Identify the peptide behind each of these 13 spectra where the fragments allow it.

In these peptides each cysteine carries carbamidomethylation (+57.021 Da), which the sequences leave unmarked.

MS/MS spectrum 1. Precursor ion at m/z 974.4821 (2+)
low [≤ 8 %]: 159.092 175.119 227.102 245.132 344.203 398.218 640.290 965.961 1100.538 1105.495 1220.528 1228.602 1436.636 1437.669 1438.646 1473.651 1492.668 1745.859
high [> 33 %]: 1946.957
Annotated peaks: 175.119: y1 +R, 1105.495: y8, 1220.528: y9 +D, 245.132: b2 +LM, 344.203: b3 +V, 1100.538: b9, 1228.602: b10 +Q, 1473.651: y11-NH3, 1946.957: parent, 159.092: imm. W
Candidate sequences:
1. LMVINRDEEQWWTAR with an M+1 precursor - 0.90
Modifications: none | Calculated mass: 1945.9469 Da | Intensity explained: 89% | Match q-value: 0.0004 | Order not fixed by the main ion series: L1-M2, I4-R6, W11-A14

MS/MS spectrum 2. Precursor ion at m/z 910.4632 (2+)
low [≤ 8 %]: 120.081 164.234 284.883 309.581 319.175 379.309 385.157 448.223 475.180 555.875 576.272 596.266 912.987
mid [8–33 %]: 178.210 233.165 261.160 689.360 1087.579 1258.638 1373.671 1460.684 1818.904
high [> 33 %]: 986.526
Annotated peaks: 319.175: y3 +GSR, 448.223: y4 +E, 576.272: y5 +Q, 689.360: y6 +L, 986.526: y9 +PSI, 1087.579: y10 +T, 1258.638: y12 +GN, 1373.671: y13 +N(+0.98), 1460.684: y14 +S, 261.160: b2 +FL, 233.165: a2, 120.081: imm. F
Candidate sequences:
1. FLVSN(+0.98)GNTPSILQEGSR - 0.90
Modifications: deamidation on N5 | Calculated mass: 1818.9112 Da | Intensity explained: 83% | Order not fixed by the main ion series: F1-L2, G6-N7, P9-I11, G15-R17

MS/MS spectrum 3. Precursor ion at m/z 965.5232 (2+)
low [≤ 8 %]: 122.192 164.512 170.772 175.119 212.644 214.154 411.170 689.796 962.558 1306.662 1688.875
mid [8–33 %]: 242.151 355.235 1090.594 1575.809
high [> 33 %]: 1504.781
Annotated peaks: 175.119: y1 +R, 962.558: y8, 1090.594: y9 +Q, 1306.662: y11 +SE, 1504.781: y13 +PT, 1575.809: y14 +A, 1688.875: y15 +L, 242.151: b2 +QL, 355.235: b3 +L, 214.154: a2
Candidate sequences:
1. QLLAPTSEQISAIQQFR - 0.90
Modifications: none | Calculated mass: 1929.0320 Da | Intensity explained: 91% | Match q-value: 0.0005 | Order not fixed by the main ion series: Q1-L2, P5-T6, S7-E8, I10-F16

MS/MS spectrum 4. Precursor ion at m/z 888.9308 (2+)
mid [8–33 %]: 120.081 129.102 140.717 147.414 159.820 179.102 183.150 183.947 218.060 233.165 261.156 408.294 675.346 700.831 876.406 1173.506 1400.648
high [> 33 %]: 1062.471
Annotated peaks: 876.406: y8, 1062.471: y10 +GE, 1400.648: y13 +PLQ, 700.831: y13++, 261.156: b2 +LF, 129.102: y1-H2O, 1173.506: y11-NH3, 233.165: a2, 120.081: imm. F
Candidate sequences:
1. LFDPLQGEADDSNLNK with an M+1 precursor - 0.75
2. another sequence or form - 0.25

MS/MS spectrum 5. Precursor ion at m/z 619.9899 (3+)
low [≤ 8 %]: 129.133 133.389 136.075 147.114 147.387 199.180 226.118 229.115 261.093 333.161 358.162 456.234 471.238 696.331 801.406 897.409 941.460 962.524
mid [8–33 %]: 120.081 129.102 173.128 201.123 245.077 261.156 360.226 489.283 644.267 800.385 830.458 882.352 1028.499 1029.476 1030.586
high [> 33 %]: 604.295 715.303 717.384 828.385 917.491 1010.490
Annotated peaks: 147.114: y1 +K, 261.156: y2 +N, 360.226: y3 +V, 604.295: y5 +DE, 717.384: y6 +I, 830.458: y7 +L, 917.491: y8 +S, 1030.586: y9 +L, 245.077: b2 +N(+0.98)E, 644.267: b5 +REN, 715.303: b6 +A, 828.385: b7 +I, 941.460: b8 +L, 471.238: b8++, 1028.499: b9 +S, 129.102: y1-H2O, 1010.490: b9-H2O, 173.128: internal-LS-CO, 201.123: internal-LS, 358.162: internal-IDE
Candidate sequences:
1. N(+0.98)ERENAILSLIDEVNK - 0.85
2. NEREN(+0.98)AILSLIDEVNK - 0.10
Modifications: deamidation on N1 | Calculated mass: 1856.9480 Da | Intensity explained: 81% | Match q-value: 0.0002 | Order not fixed by the main ion series: N1-E2, R3-N5, D12-E13

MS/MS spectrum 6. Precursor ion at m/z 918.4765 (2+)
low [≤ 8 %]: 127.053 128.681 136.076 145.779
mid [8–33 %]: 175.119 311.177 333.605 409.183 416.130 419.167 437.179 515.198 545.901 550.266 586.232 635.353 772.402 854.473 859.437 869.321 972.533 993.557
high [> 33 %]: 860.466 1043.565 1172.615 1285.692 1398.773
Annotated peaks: 175.119: y1 +R, 635.353: y5, 772.402: y6 +H, 859.437: y7 +S, 972.533: y8 +L, 1043.565: y9 +A, 1172.615: y10 +E, 1285.692: y11 +L, 1398.773: y12 +L, 860.466: y15++ +PSH, 437.179: b4, 550.266: b5 +L, 419.167: b4-H2O, 409.183: a4, 136.076: imm. Y
Candidate sequences:
1. DPSHLLEALSHPSYIR with an M+1 precursor - 0.99
Modifications: none | Calculated mass: 1833.9373 Da | Intensity explained: 81% | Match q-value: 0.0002 | Order not fixed by the main ion series: P2-H4, P12-I15

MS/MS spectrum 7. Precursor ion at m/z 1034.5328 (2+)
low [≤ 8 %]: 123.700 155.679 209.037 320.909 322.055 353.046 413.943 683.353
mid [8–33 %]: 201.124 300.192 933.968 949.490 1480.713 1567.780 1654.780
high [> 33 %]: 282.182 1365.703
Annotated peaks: 949.490: y7, 1365.703: y11, 683.353: y11++, 1480.713: y12 +D, 1567.780: y13 +S, 1654.780: y14 +S, 933.968: y16++ +VL, 201.124: b2 +LS, 300.192: b3 +V, 282.182: b3-H2O
Candidate sequences:
1. LSVLSSDPTFAHEFFNKK with an M+1 precursor - 0.90
Modifications: none | Calculated mass: 2066.0473 Da | Intensity explained: 85% | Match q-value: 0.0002 | Order not fixed by the main ion series: L1-S2, P8-A11, H12-K18

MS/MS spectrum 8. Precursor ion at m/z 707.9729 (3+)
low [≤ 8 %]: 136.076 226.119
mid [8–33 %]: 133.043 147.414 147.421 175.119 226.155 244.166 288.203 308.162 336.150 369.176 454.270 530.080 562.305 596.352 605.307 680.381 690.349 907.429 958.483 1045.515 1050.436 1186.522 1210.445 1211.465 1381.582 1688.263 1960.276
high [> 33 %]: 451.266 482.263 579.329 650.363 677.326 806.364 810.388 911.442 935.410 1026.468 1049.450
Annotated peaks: 175.119: y1 +R, 288.203: y2 +L, 451.266: y3 +Y, 579.329: y4 +Q, 650.363: y5 +A, 810.388: y6 +C, 911.442: y7 +T, 1026.468: y8 +D, 562.305: b4, 677.326: b5 +D, 806.364: b6 +E, 935.410: b7 +E, 133.043: imm. C(cam), 136.076: imm. Y
Candidate sequences:
1. YRELDEECDTCAQYLR with an M+1 precursor - 0.99
Modifications: only the fixed ones | Calculated mass: 2119.8939 Da | Intensity explained: 64% | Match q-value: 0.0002 | Order not fixed by the main ion series: Y1-L4

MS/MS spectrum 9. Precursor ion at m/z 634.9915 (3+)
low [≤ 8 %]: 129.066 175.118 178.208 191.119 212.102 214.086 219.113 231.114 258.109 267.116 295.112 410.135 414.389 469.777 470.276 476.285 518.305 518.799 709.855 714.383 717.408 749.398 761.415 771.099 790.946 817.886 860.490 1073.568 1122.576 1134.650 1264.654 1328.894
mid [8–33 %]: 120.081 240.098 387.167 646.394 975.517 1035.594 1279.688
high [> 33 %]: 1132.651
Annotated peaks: 175.118: y1 +R, 469.777: y8++, 1035.594: y9 +P, 518.305: y9++, 1132.651: y10 +P, 1279.688: y11 +M(+15.99), 749.398: y13++ +AF, 258.109: b2 +EQ, 240.098: b2-H2O, 387.167: b3-H2O, 191.119: internal-FA-CO, 219.113: internal-FA, 267.116: internal-FM(+15.99)-CO, 295.112: internal-FM(+15.99), 120.081: imm. F, 470.276: y8++ iso1
Candidate sequences:
1. EQFAFM(+15.99)PPHALTLLDR with an M+1 precursor - 0.90
Modifications: oxidation on M6 | Calculated mass: 1900.9506 Da | Intensity explained: 66% | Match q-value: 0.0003 | Order not fixed by the main ion series: E1-Q2, A4-F5, H9-D15

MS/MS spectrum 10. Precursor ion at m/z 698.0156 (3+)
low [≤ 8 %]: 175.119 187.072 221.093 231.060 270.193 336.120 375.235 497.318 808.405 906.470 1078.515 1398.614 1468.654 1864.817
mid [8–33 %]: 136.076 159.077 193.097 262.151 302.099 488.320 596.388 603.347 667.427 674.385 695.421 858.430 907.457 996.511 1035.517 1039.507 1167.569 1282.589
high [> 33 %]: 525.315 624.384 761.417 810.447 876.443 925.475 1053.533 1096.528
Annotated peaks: 175.119: y1 +R, 262.151: y2 +S, 375.235: y3 +I, 488.320: y4 +L, 603.347: y5 +D, 674.385: y6 +A, 761.417: y7 +S, 876.443: y8 +D, 1039.507: y9 +Y, 1096.528: y10 +G, 1167.569: y11 +A, 1282.589: y12 +N(+0.98), 1468.654: y14 +AD, 270.193: b2 +RL, 525.315: b5 +PSA, 624.384: b6 +V, 695.421: b7 +A, 810.447: b8 +D, 925.475: b9 +N(+0.98), 996.511: b10 +A, 1053.533: b11 +G, 858.430: y8-H2O, 1078.515: y10-H2O, 907.457: b9-H2O, 1035.517: b11-H2O, 497.318: a5, 596.388: a6, 667.427: a7, 159.077: internal-SA, 187.072: internal-AD, 193.097: internal-GY-CO, 221.093: internal-GY, 231.060: internal-DN(+0.98), 302.099: internal-ADN(+0.98), 336.120: internal-GYD, 136.076: imm. Y
Candidate sequences:
1. RLPSAVADN(+0.98)AGYDSADLISR - 0.99
Modifications: deamidation on N9 | Calculated mass: 2091.0233 Da | Intensity explained: 98% | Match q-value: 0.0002 | Order not fixed by the main ion series: R1-L2, P3-A5

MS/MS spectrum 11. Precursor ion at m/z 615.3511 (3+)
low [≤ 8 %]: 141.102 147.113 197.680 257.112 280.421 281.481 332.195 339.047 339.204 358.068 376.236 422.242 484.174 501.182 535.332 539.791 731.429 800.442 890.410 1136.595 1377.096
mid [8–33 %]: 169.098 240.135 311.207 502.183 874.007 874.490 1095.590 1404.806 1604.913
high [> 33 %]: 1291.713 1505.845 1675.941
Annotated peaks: 1095.590: y9, 1291.713: y11 +PV, 1404.806: y12 +L, 1505.845: y13 +T, 1604.913: y14 +V, 1675.941: y15 +A, 874.007: y16++ +A, 169.098: b2 +PA, 240.135: b3 +A, 339.204: b4 +V, 539.791: y9-NH3++, 422.242: b5-H2O, 535.332: b6-H2O, 141.102: a2, 311.207: a4
Candidate sequences:
1. PAAVTLPVPALEERPQR - 0.90
Modifications: none | Calculated mass: 1843.0316 Da | Intensity explained: 86% | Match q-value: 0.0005 | Order not fixed by the main ion series: P7-V8, P9-R17

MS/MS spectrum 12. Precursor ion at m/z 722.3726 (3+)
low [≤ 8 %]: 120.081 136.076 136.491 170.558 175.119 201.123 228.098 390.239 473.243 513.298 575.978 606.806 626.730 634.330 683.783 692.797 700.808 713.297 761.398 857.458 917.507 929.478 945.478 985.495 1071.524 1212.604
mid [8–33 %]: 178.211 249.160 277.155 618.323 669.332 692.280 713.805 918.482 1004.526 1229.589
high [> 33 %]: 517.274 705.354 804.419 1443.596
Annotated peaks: 175.119: y1 +R, 517.274: y5, 618.323: y6 +T, 705.354: y7 +S, 804.419: y8 +V, 917.507: y9 +L, 277.155: b2 +YL, 390.239: b3 +L, 945.478: b8, 1071.524: b10-H2O, 1229.589: b12-H2O, 249.160: a2, 201.123: internal-SL, 136.076: imm. Y
Candidate sequences:
1. YLLNQQNAGSASLVSTPSASR with an M+1 precursor - 0.99
Modifications: none | Calculated mass: 2163.0920 Da | Intensity explained: 63% | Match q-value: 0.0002 | Order not fixed by the main ion series: Y1-L2, N4-A8, G9-S12, P17-S20

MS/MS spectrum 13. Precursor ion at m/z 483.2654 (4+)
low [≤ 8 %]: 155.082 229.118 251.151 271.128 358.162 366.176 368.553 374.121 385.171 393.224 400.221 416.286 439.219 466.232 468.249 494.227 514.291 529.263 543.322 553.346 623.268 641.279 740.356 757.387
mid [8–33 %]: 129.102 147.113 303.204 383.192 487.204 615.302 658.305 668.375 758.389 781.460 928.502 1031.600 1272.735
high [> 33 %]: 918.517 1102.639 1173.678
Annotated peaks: 147.113: y1 +K, 303.204: y3 +GV, 416.286: y4 +L, 553.346: y5 +H, 668.375: y6 +D, 781.460: y7 +L, 918.517: y8 +H, 1031.600: y9 +L, 1102.639: y10 +A, 1173.678: y11 +A, 1272.735: y12 +V, 400.221: b3 +(+43.01)-KLD, 529.263: b4 +E, 658.305: b5 +E, 129.102: y1-H2O, 383.192: b3-NH3, 641.279: b5-NH3, 229.118: internal-LD, 251.151: internal-LH, 358.162: internal-LDE, 366.176: internal-HLD, 374.121: internal-DEE, 393.224: internal-AALH, 487.204: internal-LDEE
Candidate sequences:
1. (+43.01)-KLDEEVAALHLDHLGVK - 0.90
Modifications: carbamylation on the N-terminus | Calculated mass: 1929.0320 Da | Intensity explained: 86% | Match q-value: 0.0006 | Order not fixed by the main ion series: K1-D3, G15-V16

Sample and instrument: The study's record names Spodoptera frugiperda and Trichoplusia ni. The digestion used trypsin. Charge deconvolution was applied to those fragments whose charge was readable.